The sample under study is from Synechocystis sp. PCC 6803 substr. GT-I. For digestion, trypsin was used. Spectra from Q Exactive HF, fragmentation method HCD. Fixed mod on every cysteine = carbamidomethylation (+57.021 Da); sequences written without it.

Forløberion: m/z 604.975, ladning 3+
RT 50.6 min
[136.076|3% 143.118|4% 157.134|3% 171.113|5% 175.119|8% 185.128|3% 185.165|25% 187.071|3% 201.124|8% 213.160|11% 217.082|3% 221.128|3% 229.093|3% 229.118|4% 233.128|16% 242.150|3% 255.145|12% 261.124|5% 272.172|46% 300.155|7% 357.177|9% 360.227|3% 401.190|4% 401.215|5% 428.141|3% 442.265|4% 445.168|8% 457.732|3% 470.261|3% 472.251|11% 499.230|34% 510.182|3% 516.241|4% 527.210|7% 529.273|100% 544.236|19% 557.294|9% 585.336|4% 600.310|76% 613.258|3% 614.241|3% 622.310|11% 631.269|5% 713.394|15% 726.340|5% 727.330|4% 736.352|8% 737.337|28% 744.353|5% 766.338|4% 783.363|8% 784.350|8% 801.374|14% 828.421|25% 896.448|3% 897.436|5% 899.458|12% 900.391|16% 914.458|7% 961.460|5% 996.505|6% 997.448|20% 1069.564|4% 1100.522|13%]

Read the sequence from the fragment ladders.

The precursor, m/z 604.975 with charge state 3+, has neutral mass 1811.903 Da.

y ladder as read from the C-terminus, with water plus a proton (19.018) as the base:
y1 175.119: +156.101 = R
y2 272.172: +97.053 = P
y3 401.215: +129.043 = E
y4 472.251: +71.036 = A
y5 529.273: +57.022 = G
y6 600.310: +71.037 = A
y7 713.394: +113.084 = L/I
y8 828.421: +115.027 = D
y9 899.458: +71.037 = A
y11 1069.564: +170.106 = possibly A + V, or G + L/I
Intact peptide (MH+) less the final y ion: 743.35 = a gap of unknown composition

b ladder, read from the N-terminal end, beginning with a proton (1.007):
b2 217.082: +216.075 = possibly D + T, or E + S
b4 445.168: +228.086 = possibly M + P, or N + N
b5 544.236: +99.068 = V
b6 631.269: +87.033 = S
b7 744.353: +113.084 = L/I
b8 801.374: +57.021 = G
b9 914.458: +113.084 = L/I
b ion 1100.522: +186.064 = possibly W, or A + D, or E + G

So far the sequence reads [216.075 Da][228.086 Da]VSLGLADLAGAEPR, with masses in place of the unread parts. Read L as L or I.

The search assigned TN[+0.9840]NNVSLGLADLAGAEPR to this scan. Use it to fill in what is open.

The gap of 216.075 is TN[+0.9840], calculated 216.075.
The gap of 228.086 is NN, calculated 228.086.
Whole peptide: calculated 1811.901 Da, measured 1811.903.

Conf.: very likely, 90%
What each peak is: y5 = 529.273; y6 = 600.310; y2 = 272.172; y8 = 828.421; b5 = 544.236; y7 = 713.394; b8 = 801.374; b11 = 1100.522; y9 = 899.458; y2-NH3 = 255.145; y4 = 472.251; internal GLAD = 357.177; y1 = 175.119; b8-NH3 = 784.350; b4 = 445.168; b8-H2O = 783.363; internal SL = 201.124; internal LAD = 300.155; b5-NH3 = 527.210; b9 = 914.458; b7 = 744.353; y3 = 401.215; b7-H2O = 726.340; b6 = 631.269; internal LG = 171.113; b9-NH3 = 897.436; b7-NH3 = 727.330; a5 = 516.241; internal DL = 229.118; internal LG-CO = 143.118; y11 = 1069.564; b9-H2O = 896.448; internal LA = 185.128; b6-NH3 = 614.241; b2 = 217.082; internal AD = 187.071; internal GLA = 242.150; internal LA-CO = 157.134; b4-NH3 = 428.141; b6-H2O = 613.258; internal NN = 229.093